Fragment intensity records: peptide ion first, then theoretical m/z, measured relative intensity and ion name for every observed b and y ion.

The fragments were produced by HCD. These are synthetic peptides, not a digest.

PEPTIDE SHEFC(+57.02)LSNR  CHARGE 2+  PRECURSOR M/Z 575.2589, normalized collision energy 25
225.098 79 b2
354.141 36 b3
376.194 7 y3
501.209 7 b4
531.743 21 y8++
649.309 21 y5
796.377 50 y6
925.420 100 y7

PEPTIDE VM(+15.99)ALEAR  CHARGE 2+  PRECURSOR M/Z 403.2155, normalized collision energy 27
175.119 5 y1
246.156 18 y2
247.111 12 b2
318.148 6 b3
353.681 10 y6++
375.199 10 y3
488.283 18 y4
559.320 100 y5
706.355 20 y6

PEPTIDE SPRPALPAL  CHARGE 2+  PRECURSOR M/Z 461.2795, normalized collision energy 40
132.102 12 y1
185.092 1 b2
203.139 6 y2
255.145 1 b5++
300.192 16 y3
341.193 14 b3
360.214 2 b7++
509.283 37 b5
622.367 100 b6
719.420 2 b7
790.457 9 b8

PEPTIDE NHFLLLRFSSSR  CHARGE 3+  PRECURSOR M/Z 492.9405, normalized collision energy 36
175.119 23 y1
252.109 26 b2
349.183 2 y3
370.196 1 y6++
399.178 5 b3
426.738 2 y7++
436.215 7 y4
483.280 14 y8++
512.262 2 b4
539.822 54 y9++
583.283 13 y5
613.356 100 y10++
625.346 2 b5
681.886 2 y11++

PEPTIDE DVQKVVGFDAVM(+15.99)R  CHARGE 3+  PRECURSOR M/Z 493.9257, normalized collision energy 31
175.119 16 y1
211.115 3 y3++
215.103 37 b2
246.634 8 y4++
322.154 37 y2
343.161 24 b3
377.681 3 y6++
421.223 50 y3
471.256 16 b4
492.260 65 y4
494.759 3 b9++
569.308 20 y10++
570.325 51 b5
607.287 100 y5
633.337 11 y11++
669.393 15 b6
726.414 30 b7
754.355 14 y6
811.377 58 y7
873.483 3 b8
910.445 30 y8
988.510 9 b9
1009.514 15 y9

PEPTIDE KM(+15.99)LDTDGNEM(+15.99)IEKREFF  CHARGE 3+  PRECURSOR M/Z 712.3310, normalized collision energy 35
166.086 65 y1
195.114 30 b3++
276.138 33 b2
313.155 19 y2
363.700 14 y5++
389.222 12 b3
428.222 7 y6++
446.197 5 b8++
484.764 9 y7++
504.249 19 b4
510.719 14 b9++
558.281 14 y8++
598.298 51 y4
605.296 7 b5
622.803 5 y9++
708.335 28 y11++
720.323 16 b6
726.393 93 y5
777.345 16 b7
816.372 19 y13++
855.436 100 y6
873.886 16 y14++
891.388 26 b8
930.428 19 y15++
968.520 56 y7
1020.430 9 b9
1115.555 9 y8

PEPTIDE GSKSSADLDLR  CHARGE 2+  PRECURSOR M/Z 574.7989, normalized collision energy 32
145.061 2 b2
175.119 7 y1
273.156 7 b3
288.203 100 y2
360.188 12 b4
403.230 4 y3
447.220 3 b5
502.772 20 y9++
516.314 16 y4
518.257 2 b6
546.288 4 y10++
631.341 11 y5
633.284 3 b7
702.378 17 y6
746.368 1 b8
789.410 42 y7
861.395 11 b9
876.442 90 y8
1004.537 3 y9

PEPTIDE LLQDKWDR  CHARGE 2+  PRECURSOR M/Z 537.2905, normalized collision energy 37
175.119 77 y1
227.175 20 b2
290.146 17 y2
302.664 6 y4++
355.234 3 b3
360.177 3 y5++
424.206 11 y6++
450.235 1 b7++
470.261 1 b4
476.225 47 y3
480.749 35 y7++
604.320 86 y4
719.347 88 y5
847.406 100 y6
960.490 21 y7

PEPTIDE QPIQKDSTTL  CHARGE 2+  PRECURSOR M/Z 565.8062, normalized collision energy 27
132.102 53 y1
226.119 3 b2
233.150 100 y2
298.182 2 b5++
334.197 5 y3
339.203 21 b3
396.709 5 y7++
453.251 13 y8++
467.261 4 b4
500.259 25 b9++
501.777 15 y9++
664.351 62 y6
792.410 47 y7
905.494 32 y8
999.511 3 b9
1002.547 3 y9

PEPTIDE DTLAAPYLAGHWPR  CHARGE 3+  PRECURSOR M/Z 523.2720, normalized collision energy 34
175.119 12 y1
217.082 29 b2
272.172 15 y2
298.159 2 y4++
326.669 1 y5++
330.166 8 b3
362.188 3 y6++
401.203 6 b4
418.730 8 y7++
458.251 11 y3
472.240 2 b5
500.262 11 y8++
548.788 100 y9++
584.307 30 y10++
595.310 6 y4
619.825 16 y11++
652.331 21 y5
676.367 5 y12++
723.369 27 y6
836.453 17 y7
999.516 8 y8
1096.569 8 y9

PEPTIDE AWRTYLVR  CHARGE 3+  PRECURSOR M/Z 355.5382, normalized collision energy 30
175.119 32 y1
258.124 3 b2
274.187 19 y2
387.271 24 y3
404.245 45 y6++
414.225 5 b3
497.285 100 y7++
515.273 6 b4
550.335 7 y4
651.382 12 y5
678.336 3 b5

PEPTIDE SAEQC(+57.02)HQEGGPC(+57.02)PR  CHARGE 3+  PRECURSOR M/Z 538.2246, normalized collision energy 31
159.076 72 b2
175.119 2 y1
265.131 24 y4++
272.172 17 y2
288.119 10 b3
293.642 7 y5++
322.153 2 y6++
416.178 1 b4
421.167 1 b7++
432.202 9 y3
485.688 2 b8++
519.233 29 y9++
529.255 29 y4
586.277 16 y5
591.236 8 b11++
599.248 42 y10++
643.298 58 y6
663.277 25 y11++
727.799 100 y12++
763.317 22 y13++
772.341 34 y7
900.399 31 y8
1037.458 14 y9
1197.489 2 y10

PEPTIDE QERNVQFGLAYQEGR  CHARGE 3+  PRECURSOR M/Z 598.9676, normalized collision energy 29
175.119 2 y1
232.140 14 y2
258.108 2 b2
314.164 7 b5++
326.656 10 y5++
361.183 16 y3
362.175 2 y6++
378.193 21 b6++
451.728 7 b7++
480.238 27 b8++
489.242 33 y4
528.253 11 b4
536.780 5 b9++
572.299 2 b10++
627.321 25 b5
652.305 81 y5
723.342 100 y6
755.379 39 b6
769.397 2 y13++
833.918 2 y14++
836.426 23 y7
893.448 53 y8
902.448 8 b7
959.469 38 b8
1040.516 39 y9
1072.553 8 b9
1143.591 7 b10

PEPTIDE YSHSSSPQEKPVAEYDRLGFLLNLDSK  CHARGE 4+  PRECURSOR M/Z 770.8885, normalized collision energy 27
147.113 27 y1
234.145 71 y2
251.103 7 b2
349.172 10 y3
388.162 15 b3
437.688 5 b8++
462.256 7 y4
475.194 10 b4
502.209 3 b9++
562.226 5 b5
566.257 3 b10++
576.299 10 y5
638.375 5 y11++
649.258 15 b6
650.683 15 y17+++
689.383 8 y6
693.381 15 y18+++
699.836 3 b13++
746.310 3 b7
777.420 5 y13++
798.057 3 b21+++
811.432 14 y21+++
840.443 5 y22+++
841.941 5 y14++
869.454 17 y23+++
874.369 12 b8
877.460 25 y15++
898.464 27 y24+++
926.994 12 y16++
944.151 8 y25+++
949.803 3 b25+++
975.520 100 y17++
1003.412 22 b9
1006.557 3 y9
1039.568 10 y18++
1104.089 5 y19++
1131.506 5 b10
1196.582 3 b21++